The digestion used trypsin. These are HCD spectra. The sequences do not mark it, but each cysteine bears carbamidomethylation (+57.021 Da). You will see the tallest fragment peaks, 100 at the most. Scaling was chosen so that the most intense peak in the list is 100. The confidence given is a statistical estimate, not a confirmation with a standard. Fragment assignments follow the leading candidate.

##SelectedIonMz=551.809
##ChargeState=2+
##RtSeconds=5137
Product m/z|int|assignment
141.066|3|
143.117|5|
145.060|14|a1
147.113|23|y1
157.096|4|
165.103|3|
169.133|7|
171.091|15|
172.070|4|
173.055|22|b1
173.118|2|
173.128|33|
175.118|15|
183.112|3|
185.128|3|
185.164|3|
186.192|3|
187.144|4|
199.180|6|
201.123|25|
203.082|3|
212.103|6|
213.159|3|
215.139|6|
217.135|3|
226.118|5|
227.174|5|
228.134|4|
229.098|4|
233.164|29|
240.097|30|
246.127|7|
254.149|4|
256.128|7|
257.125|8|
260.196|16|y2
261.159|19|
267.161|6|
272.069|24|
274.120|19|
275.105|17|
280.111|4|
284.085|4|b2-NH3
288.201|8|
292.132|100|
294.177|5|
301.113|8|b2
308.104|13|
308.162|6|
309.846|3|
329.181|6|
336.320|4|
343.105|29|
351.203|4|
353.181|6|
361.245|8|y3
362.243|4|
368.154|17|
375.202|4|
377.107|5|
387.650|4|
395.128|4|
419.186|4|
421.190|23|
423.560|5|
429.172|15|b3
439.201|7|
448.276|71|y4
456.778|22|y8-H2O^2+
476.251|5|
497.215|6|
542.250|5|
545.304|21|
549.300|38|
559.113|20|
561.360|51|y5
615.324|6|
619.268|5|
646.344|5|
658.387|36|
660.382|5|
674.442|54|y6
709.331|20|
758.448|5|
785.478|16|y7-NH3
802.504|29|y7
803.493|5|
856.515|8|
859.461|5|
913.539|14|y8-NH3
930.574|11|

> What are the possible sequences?
[Carbamyl]-EQQLLSTLK
P(correct): 99%

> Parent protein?
Chromosome-associated kinesin KIF4A (KIF4A, O95239), residues 956 to 964.